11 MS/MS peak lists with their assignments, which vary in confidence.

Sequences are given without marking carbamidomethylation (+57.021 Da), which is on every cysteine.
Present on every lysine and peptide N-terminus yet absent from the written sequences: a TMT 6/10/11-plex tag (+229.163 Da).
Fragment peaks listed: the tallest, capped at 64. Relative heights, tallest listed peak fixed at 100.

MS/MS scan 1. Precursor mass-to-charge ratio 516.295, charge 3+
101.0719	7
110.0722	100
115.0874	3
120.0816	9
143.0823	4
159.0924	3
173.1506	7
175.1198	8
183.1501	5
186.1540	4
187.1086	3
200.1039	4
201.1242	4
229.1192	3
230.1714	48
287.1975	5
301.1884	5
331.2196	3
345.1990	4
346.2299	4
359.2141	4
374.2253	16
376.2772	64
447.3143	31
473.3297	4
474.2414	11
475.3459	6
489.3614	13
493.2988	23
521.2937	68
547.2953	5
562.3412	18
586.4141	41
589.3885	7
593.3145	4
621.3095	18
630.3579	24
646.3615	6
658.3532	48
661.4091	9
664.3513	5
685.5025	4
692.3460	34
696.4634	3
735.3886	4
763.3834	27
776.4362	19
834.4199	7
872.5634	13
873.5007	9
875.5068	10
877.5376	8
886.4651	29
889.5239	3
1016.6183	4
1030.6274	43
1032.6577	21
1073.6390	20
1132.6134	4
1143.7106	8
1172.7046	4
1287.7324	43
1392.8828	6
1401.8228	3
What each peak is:
y1 +K 376.2772
y2 +A 447.3143
y3 +D 562.3412
y4 +V 661.4091
y5 +D 776.4362
y6 +I 889.5239
b2 +GS 374.2253
b3 +F 521.2937
b4 +H 658.3532
b6 +ID 886.4651
a2 346.2299
a3 493.2988
a4 630.3579
int. ID-CO 201.1242
int. ID 229.1192
H immonium 110.0722
F immonium 120.0816
tag ion 230.1714
ID: GSFHIDVDAK
Confidence: 0.99
Runners-up: n/a
PTMs: only the fixed ones; Observed mass: 1545.863 Da; Residues whose order the peaks leave open: G1-S2

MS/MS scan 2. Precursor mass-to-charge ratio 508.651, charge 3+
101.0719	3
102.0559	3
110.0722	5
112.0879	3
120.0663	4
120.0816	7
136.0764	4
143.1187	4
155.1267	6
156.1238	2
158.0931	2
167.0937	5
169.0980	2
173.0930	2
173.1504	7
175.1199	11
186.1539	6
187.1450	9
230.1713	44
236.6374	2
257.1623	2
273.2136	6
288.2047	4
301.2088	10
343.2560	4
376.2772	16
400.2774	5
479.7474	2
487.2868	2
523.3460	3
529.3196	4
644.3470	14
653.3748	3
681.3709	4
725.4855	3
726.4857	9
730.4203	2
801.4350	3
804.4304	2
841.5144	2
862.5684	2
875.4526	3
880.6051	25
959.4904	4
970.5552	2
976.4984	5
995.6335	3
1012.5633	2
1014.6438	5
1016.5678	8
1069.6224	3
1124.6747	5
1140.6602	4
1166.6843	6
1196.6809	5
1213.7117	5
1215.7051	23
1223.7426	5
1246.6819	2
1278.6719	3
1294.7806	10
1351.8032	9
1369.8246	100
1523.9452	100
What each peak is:
y1 +K 376.2772
y3 +FK 880.6051
y4 +D 995.6335
y5 +E 1124.6747
y6 +V 1223.7426
b1 +A 301.2088
b2 +V 400.2774
b3 +E 529.3196
b4 +D 644.3470
a1 273.2136
prec 1523.9452
E immonium 102.0559
F immonium 120.0816
tag ion 230.1713
ID: AVEDFKK
Confidence: 0.98
Runners-up: n/a
PTMs: only the fixed ones; Observed mass: 1522.931 Da; Residues whose order the peaks leave open: F5-K6

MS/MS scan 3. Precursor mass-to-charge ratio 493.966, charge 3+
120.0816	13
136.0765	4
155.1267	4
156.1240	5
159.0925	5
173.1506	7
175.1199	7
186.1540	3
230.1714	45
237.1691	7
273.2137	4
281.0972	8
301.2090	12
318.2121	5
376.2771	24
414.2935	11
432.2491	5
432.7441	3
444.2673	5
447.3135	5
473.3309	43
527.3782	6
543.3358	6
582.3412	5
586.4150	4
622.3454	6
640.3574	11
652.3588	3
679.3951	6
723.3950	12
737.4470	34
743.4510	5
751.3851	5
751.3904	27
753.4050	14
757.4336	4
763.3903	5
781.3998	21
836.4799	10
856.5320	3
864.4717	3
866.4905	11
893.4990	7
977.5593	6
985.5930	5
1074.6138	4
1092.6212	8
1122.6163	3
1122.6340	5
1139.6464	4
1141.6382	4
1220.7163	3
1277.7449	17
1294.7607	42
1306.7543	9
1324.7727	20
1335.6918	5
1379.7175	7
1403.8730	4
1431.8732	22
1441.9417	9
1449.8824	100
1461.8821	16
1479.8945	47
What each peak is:
y1 +K 376.2771
y2 +P 473.3309
y2²⁺ 237.1691
y3 +L 586.4150
y5 +E[+37.9469]I 866.4905
b1 +A 301.2090
b2 +I 414.2935
b3 +L 527.3782
b5 +SE[+37.9469] 781.3998
b5-H2O 763.3903
a1 273.2137
a5 753.4050
prec 1479.8945
tag ion 230.1714
ID: AILSEILPK, carrying a calcium ion in place of two protons (+37.947 Da) at an undetermined site
Confidence: 0.90
Runners-up: n/a
Observed mass: 1478.876 Da

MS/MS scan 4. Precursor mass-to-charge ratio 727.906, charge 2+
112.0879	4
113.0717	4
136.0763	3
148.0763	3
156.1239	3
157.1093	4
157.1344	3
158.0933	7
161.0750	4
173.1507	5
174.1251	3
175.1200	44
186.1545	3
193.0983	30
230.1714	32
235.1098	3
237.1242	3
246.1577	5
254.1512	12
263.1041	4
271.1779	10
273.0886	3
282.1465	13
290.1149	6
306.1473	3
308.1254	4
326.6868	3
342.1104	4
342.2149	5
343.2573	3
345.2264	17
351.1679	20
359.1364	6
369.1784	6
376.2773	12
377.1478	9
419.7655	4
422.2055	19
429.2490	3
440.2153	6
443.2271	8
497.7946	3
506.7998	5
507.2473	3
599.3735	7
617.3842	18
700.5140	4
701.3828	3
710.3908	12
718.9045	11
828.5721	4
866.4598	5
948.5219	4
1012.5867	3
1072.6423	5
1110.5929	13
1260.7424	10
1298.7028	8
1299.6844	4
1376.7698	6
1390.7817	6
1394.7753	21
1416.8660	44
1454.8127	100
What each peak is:
y1 +R 175.1200
y2 +A 246.1577
y3 +V 345.2264
b1 +L 343.2573
b2 +K 700.5140
b3 +Q 828.5721
b5 +E[+37.9469]D 1110.5929
y1-H2O 157.1093
y1-NH3 158.0933
y4-NH3 443.2271
prec-H2O²⁺ 718.9045
prec 1454.8127
R-NH3 immonium 112.0879
tag ion 230.1714
ID: LKQEDVAR with a calcium ion in place of two protons (+37.947 Da); the site is not settled
Confidence: 0.90
Runners-up: n/a
Observed mass: 1453.797 Da

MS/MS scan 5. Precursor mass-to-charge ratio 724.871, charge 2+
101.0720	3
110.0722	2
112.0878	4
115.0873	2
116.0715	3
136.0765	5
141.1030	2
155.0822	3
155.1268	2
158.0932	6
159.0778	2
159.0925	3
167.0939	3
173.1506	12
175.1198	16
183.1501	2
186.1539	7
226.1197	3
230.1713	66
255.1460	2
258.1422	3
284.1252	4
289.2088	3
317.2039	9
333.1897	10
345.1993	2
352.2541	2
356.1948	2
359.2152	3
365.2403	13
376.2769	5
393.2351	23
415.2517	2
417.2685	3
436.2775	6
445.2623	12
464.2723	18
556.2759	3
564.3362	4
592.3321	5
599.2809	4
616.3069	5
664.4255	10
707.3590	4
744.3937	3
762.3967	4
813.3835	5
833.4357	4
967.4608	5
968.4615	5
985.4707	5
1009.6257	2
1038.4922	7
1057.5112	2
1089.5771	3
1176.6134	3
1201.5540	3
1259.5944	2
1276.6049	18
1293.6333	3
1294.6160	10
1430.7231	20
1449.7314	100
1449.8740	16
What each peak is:
y1 +R 175.1198
y3 +GT 333.1897
y6 +PGE 616.3069
y10 985.4707
b1 +Y 393.2351
b2 +A 464.2723
b5 +P[+15.9949]GQ 762.3967
b6 +A 833.4357
y1-NH3 158.0932
y6-NH3 599.2809
y10-H2O 967.4608
y11-H2O 1038.4922
b5-H2O 744.3937
a1 365.2403
a2 436.2775
int. APG 226.1197
int. PGE 284.1252
Q immonium 101.0720
R-NH3 immonium 112.0878
Y immonium 136.0765
tag ion 230.1713
y10-H2O M+1 968.4615
ID: YAP[+15.9949]GQAPGEGTR
Confidence: 0.70
Runners-up: n/a
Observed mass: 1447.727 Da

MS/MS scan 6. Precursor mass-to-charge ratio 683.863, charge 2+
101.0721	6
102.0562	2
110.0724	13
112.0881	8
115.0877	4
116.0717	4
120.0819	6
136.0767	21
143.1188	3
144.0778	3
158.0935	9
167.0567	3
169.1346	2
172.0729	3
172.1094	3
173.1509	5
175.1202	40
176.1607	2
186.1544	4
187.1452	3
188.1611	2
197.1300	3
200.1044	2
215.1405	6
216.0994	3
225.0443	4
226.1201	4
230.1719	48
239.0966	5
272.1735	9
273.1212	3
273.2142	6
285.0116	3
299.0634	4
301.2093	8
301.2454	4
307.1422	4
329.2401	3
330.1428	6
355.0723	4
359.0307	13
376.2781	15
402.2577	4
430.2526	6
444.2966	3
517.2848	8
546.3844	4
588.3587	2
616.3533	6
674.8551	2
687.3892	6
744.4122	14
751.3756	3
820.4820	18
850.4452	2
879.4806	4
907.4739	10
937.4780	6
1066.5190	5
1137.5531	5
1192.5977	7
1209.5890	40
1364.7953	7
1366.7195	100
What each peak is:
y1 +R 175.1202
y7 751.3756
y8 +V 850.4452
y9 +S 937.4780
y10 +Q[+0.9840] 1066.5190
b1 +A 301.2093
b2 +Q[+0.9840] 430.2526
b3 +S 517.2848
b4 +V 616.3533
b5 +A 687.3892
b6 +G 744.4122
b7 +Y 907.4739
b10 +LGD 1192.5977
y1-NH3 158.0935
y2-NH3 273.1212
y3-NH3 330.1428
a1 273.2142
a2 402.2577
a4 588.3587
a7 879.4806
prec-H2O²⁺ 674.8551
prec 1366.7195
R-NH3 immonium 112.0881
Y immonium 136.0767
tag ion 230.1719
ID: AQ[+0.9840]SVAGYLGDR
Confidence: 0.99
Runners-up: n/a
PTMs: deamidation on Q2; Observed mass: 1365.711 Da; Residues whose order the peaks leave open: L8-D10

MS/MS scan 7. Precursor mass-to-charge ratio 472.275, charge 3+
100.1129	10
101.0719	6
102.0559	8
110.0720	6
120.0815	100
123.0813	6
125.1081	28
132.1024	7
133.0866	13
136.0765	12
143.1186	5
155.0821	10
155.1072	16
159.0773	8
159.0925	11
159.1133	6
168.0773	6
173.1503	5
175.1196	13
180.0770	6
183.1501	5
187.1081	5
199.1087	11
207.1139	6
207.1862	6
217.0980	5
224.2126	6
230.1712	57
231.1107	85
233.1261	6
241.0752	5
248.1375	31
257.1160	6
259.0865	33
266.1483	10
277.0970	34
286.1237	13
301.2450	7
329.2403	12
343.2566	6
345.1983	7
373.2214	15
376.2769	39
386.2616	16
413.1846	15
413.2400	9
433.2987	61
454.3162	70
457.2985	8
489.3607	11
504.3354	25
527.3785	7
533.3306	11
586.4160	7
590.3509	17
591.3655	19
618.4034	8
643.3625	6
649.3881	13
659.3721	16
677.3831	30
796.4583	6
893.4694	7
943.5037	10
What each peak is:
y1 +K 376.2769
y2 +G 433.2987
y3 +A 504.3354
y4 +S 591.3655
y6²⁺ +SF 413.2400
b1 +V 329.2403
b2 +G 386.2616
b3 +F 533.3306
b4 +G 590.3509
b5 +S 677.3831
b5-H2O 659.3721
b7-H2O 893.4694
a1 301.2450
a5 649.3881
F immonium 120.0815
tag ion 230.1712
ID: VGFGSFSAGK
Confidence: 0.99
Runners-up: n/a
PTMs: only the fixed ones; Observed mass: 1413.803 Da; Residues whose order the peaks leave open: none

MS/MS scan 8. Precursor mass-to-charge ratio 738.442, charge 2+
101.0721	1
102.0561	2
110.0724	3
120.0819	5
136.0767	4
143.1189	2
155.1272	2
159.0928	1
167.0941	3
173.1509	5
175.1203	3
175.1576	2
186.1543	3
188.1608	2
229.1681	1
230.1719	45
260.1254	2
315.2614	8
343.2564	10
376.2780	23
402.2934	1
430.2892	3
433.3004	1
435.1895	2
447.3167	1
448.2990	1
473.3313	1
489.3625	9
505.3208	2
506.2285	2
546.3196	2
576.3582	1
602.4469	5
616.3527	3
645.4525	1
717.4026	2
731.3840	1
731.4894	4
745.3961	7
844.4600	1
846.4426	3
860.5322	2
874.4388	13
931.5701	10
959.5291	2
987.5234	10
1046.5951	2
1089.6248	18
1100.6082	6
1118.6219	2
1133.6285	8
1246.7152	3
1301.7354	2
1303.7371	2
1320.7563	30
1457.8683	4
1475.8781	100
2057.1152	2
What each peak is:
y1 +K 376.2780
y2 +L 489.3625
y3 +L 602.4469
y4 +E 731.4894
y5 +E 860.5322
y6 +A 931.5701
y7 +D 1046.5951
y8 +S 1133.6285
b1 +L 343.2564
b2 +S 430.2892
b4 +DA 616.3527
b5 +E 745.3961
b6 +E 874.4388
b7 +L 987.5234
b8 +L 1100.6082
a1 315.2614
a2 402.2934
a5 717.4026
a6 846.4426
a7 959.5291
prec 1475.8781
E immonium 102.0561
tag ion 230.1719
ID: LSDAEELLK
Confidence: 0.99
Runners-up: n/a
PTMs: only the fixed ones; Observed mass: 1474.869 Da; Residues whose order the peaks leave open: none

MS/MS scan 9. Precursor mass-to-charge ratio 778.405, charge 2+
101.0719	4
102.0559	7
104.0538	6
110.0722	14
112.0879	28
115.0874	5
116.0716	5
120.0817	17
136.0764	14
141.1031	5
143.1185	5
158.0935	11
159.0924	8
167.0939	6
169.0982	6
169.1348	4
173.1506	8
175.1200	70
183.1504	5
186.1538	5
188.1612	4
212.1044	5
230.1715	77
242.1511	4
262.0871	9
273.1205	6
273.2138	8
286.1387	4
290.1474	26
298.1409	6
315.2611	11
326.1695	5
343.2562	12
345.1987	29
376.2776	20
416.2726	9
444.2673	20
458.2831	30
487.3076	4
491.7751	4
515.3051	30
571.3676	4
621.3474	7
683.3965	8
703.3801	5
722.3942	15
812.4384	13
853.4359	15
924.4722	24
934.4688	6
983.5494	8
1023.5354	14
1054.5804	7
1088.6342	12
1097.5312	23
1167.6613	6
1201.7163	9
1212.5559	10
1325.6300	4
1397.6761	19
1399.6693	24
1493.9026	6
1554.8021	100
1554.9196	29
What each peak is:
y1 +R 175.1200
y2 +D 290.1474
y8 934.4688
y9 +Y 1097.5312
y10 +D 1212.5559
b1 +L 343.2562
b2 +D 458.2831
b3 +Y 621.3474
b4 +T 722.3942
b5 +M 853.4359
b6 +A 924.4722
b7 +V 1023.5354
y1-NH3 158.0935
y2-NH3 273.1205
a1 315.2611
prec 1554.8021
E immonium 102.0559
M immonium 104.0538
R-NH3 immonium 112.0879
Y immonium 136.0764
tag ion 230.1715
ID: LDYTMAVIEDR picked at isotope +1
Confidence: 0.99
Runners-up: n/a
PTMs: only the fixed ones; Observed mass: 1554.795 Da (M+1 peak); Residues whose order the peaks leave open: I8-E9

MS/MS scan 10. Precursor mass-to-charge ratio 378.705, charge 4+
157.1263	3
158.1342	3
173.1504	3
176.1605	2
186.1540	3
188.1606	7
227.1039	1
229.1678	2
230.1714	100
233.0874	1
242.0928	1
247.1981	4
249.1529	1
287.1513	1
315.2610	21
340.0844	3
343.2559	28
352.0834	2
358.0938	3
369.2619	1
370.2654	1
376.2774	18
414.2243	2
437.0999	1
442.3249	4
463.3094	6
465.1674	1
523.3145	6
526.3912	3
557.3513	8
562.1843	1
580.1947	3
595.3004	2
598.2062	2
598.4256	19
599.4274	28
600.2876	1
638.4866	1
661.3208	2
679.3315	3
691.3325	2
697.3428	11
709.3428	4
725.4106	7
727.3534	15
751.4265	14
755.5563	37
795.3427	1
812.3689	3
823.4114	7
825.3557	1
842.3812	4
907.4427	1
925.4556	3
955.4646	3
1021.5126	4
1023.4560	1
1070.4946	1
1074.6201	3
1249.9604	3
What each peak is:
y1 +K 376.2774
y2 +S 463.3094
y4 +PE[+37.9469] 727.3534
y5 +D 842.3812
y6 +I 955.4646
y7 +D 1070.4946
b1 +I 343.2559
b2 +V 442.3249
b3 +D 557.3513
y4-H2O 709.3428
y5-NH3 825.3557
a1 315.2610
int. PE[+37.9469]S 352.0834
tag ion 230.1714
ID: IVDIDPESK, carrying a calcium ion in place of two protons (+37.947 Da) at an undetermined site
Confidence: 0.90
Runners-up: n/a
Observed mass: 1510.791 Da

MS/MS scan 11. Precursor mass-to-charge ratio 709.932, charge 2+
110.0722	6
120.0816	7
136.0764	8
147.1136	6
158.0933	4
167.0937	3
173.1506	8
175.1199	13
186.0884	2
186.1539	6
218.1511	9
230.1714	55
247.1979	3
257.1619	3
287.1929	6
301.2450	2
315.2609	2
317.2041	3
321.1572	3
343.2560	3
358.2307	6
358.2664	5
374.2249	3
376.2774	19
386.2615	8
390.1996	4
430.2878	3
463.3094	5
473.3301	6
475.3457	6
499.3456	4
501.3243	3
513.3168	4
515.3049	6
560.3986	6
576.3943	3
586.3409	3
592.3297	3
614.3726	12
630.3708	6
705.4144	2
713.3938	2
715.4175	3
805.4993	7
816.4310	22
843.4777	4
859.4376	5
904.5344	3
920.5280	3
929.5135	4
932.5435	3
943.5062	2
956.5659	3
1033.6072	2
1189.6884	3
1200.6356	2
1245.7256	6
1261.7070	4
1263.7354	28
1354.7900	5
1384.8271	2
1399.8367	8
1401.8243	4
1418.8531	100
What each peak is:
y1 +K 376.2774
y2 +S 463.3094
y3 +L 576.3943
y5 +TQ 805.4993
y6 +D 920.5280
y7 +I 1033.6072
b1 +G 287.1929
b2 +V 386.2615
b3 +I 499.3456
b4 +D 614.3726
b5 +T 715.4175
b6 +Q 843.4777
b7 +L 956.5659
a2 358.2664
tag ion 230.1714
ID: GVIDTQLSK
Confidence: 0.99
Runners-up: n/a
PTMs: only the fixed ones; Observed mass: 1417.849 Da; Residues whose order the peaks leave open: none

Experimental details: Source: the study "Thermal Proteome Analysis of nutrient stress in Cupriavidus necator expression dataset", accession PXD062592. In terms of species, the sample is from Cupriavidus necator H16. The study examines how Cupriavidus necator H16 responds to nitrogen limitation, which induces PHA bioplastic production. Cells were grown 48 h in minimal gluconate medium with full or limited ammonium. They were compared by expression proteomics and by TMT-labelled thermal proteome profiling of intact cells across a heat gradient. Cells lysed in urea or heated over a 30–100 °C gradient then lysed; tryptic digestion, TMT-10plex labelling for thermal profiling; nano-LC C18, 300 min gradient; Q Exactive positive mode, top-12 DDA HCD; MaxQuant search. The sample was digested using trypsin. The mass spectrometer used for acquisition was Q Exactive. Multiply charged fragments may be listed at their singly charged m/z, since the data were charge-deconvoluted.